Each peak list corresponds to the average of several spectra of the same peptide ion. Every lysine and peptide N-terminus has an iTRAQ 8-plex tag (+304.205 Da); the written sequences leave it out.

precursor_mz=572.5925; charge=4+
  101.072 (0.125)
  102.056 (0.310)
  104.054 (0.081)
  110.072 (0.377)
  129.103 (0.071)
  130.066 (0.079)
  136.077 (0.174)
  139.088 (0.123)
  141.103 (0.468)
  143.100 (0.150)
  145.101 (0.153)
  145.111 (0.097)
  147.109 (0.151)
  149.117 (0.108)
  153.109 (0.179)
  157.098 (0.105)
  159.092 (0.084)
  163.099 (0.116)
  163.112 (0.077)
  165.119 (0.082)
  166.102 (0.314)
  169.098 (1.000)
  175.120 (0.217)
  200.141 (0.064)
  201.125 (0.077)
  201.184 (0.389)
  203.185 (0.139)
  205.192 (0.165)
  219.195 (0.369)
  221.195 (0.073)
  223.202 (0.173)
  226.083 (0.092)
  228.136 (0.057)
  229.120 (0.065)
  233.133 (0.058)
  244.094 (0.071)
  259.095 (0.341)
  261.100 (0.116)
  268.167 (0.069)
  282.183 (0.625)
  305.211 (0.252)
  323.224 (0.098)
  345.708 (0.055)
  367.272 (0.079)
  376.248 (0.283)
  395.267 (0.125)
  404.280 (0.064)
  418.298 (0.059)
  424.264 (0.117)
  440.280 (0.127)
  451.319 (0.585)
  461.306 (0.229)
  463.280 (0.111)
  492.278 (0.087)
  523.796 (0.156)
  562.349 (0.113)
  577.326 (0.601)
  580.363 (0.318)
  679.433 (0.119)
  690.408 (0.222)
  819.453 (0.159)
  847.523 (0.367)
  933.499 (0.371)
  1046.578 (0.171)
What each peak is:
451.319 → y1
580.363 → y2
679.433 → y3
847.523 → y5
424.264 → y5^2
376.248 → b1
463.280 → b2
577.326 → b3
690.408 → b4
819.453 → b5
933.499 → b6
1046.578 → b7
562.349 → y2-H2O
268.167 → internal PAV
282.183 → internal LPA
395.267 → internal LPAL
102.056 → imm. E
305.211 → cleaved tag
Peptide: ASNIENLPALLPAVEK (confident)
Modifications: only the fixed ones; Monoisotopic mass: 2286.3409 Da; Cleavages seen: 11 of 15; Source protein: Flavohemoprotein (hmp, P24232); Residues: 65-80; Taxon: Escherichia coli

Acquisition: Organism(s): Escherichia coli. Fragmentation by HCD.